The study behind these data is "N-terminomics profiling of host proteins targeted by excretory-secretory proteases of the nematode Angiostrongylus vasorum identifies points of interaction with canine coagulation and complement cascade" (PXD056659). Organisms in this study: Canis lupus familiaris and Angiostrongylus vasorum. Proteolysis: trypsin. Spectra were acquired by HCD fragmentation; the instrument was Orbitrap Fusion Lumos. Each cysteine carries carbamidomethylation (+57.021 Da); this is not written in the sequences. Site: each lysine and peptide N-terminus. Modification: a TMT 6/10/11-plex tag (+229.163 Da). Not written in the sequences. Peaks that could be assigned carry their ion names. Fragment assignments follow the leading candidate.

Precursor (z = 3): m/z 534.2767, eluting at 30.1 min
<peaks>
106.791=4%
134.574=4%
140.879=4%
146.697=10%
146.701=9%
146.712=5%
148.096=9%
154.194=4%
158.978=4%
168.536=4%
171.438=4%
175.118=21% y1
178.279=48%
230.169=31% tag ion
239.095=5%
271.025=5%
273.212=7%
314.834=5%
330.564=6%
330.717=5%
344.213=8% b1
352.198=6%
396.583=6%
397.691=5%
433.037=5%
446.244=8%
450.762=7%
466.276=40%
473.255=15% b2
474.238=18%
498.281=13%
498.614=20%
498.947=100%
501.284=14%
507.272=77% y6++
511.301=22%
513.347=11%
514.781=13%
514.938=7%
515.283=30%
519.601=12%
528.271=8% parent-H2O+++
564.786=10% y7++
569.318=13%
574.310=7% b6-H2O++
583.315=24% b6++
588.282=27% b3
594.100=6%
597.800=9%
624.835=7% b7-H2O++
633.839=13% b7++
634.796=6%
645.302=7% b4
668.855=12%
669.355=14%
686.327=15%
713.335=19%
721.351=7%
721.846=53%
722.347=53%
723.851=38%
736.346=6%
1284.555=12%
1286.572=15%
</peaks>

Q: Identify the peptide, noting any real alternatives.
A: NEDGYKTCR
Assignment confidence: 99%

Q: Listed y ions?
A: y1, y6 and y7.